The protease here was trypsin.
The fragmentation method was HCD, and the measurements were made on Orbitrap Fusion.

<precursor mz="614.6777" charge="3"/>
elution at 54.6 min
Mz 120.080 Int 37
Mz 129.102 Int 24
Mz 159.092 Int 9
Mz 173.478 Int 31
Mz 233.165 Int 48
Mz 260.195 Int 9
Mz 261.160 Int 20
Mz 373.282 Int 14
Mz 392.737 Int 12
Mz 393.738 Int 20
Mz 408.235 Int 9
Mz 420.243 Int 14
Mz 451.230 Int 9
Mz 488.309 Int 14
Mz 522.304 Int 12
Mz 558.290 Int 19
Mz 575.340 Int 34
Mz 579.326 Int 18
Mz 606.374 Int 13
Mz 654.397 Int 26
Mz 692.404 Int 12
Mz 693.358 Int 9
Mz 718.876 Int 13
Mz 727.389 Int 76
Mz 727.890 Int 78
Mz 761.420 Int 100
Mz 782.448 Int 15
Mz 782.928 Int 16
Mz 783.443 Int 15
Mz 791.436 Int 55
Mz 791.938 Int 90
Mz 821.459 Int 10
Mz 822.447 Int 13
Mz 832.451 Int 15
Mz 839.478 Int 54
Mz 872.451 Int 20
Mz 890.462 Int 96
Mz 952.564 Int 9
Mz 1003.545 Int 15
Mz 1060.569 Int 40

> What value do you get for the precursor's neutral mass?
1841.011 Da. Working: subtract the proton mass 1.00728 from the m/z, then multiply by 3.

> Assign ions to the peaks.
260.195 (y2 +LK); 373.282 (y3 +L); 488.309 (y4 +D); 575.340 (y5 +S); 761.420 (y6 +W); 890.462 (y7 +E); 1003.545 (y8 +L); 1060.569 (y9 +G); 727.389 (y13++); 791.436 (y14++ +K); 261.160 (b2 +FL); 654.397 (b6); 839.478 (b8 +QG); 420.243 (b8++); 952.564 (b9 +L); 129.102 (y1-H2O); 872.451 (y7-H2O); 718.876 (y13-NH3++); 782.928 (y14-NH3++); 822.447 (b8-NH3); 233.165 (a2); 451.230 (PPAQG internal); 120.080 (Imm-F); 159.092 (Imm-W); 727.890 (y13++ M+1); 791.938 (y14++ M+1)

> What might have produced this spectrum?
FLKPPAQGLEWSDLLK
Confidence in the match: high
Other candidates: nothing close